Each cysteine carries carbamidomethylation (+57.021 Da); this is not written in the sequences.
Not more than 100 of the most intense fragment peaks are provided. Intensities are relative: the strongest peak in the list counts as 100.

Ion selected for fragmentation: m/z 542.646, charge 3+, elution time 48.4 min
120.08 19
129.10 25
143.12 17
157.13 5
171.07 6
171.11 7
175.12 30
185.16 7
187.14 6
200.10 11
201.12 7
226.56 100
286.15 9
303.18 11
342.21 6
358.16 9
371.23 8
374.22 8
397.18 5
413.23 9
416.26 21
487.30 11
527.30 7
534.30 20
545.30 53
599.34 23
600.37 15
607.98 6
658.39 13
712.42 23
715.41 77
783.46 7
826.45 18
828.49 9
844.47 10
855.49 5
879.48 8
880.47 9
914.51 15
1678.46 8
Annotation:
143.12 internal GI-CO
171.11 internal GI
175.12 y1
200.10 internal AQ
286.15 y2-NH3
303.18 y2
358.16 internal EEV
371.23 b3
413.23 y7-H2O++
416.26 y3
527.30 y4-H2O
545.30 y4
599.34 b5
658.39 y5
712.42 b6
715.41 y6
783.46 b7
826.45 y7-NH3
914.51 y8
First choice: LKEEVIAQGIELQR
Assignment confidence: 0.98
Molecular formula: C71H124N20O23; Monoisotopic mass: 1624.9148 Da; Share of listed intensity explained: 55%; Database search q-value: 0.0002; Measured neutral mass: 1624.916 Da; Residues the ladder does not order: L1-E3, E4-V5

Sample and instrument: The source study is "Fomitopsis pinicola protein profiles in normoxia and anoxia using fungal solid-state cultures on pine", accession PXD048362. The sample was taken from Fomitopsis pinicola. The protease used was trypsin. Instrument for these spectra: Orbitrap Exploris 480.